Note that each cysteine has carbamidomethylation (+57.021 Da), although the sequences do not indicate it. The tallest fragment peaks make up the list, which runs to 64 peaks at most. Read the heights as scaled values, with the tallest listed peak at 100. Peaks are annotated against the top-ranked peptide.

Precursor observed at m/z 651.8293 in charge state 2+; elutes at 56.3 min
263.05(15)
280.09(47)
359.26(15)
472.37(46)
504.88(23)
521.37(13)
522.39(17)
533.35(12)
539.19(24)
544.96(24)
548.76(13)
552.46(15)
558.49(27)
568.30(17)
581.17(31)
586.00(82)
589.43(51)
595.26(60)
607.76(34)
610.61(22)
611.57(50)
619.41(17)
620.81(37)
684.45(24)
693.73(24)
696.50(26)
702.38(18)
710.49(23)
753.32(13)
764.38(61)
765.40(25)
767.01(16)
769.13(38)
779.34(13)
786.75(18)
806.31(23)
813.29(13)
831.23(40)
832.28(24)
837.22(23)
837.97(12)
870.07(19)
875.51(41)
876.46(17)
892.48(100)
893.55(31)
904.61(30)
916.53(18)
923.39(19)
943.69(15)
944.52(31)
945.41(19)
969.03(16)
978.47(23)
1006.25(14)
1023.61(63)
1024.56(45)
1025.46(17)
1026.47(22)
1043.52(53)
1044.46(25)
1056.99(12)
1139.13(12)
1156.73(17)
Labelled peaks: y(7) 892.48, y(8) 1023.61, y(6) 764.38, b(8) 1043.52, b(2) 280.09, y(4) 472.37, y(8) 13C 1024.56, b(6) 831.23, y(7) 13C 893.55, y(9)^2 581.17, b(7) 944.52, y(6) 13C 765.40, b(8) 13C 1044.46, b(6) 13C 832.28, b(4) 539.19, b(8)-NH3 1026.47, b(7) 13C 945.41, b(5) 702.38, b(9) 1156.73, y(3) 359.26, b(2)-NH3 263.05, b(6)-H2O 813.29
ID: (+27.99)-NHMQYEIVIK
Assignment confidence: 0.80
Observed mass: 1301.644 Da

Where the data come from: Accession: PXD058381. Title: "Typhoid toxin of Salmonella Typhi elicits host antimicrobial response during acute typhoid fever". Species of origin: Homo sapiens. Proteins were proteolysed with trypsin. Which instrument and fragmentation? LTQ Orbitrap Elite and CID. MS2 resolution: low (0.5 m/z tolerance).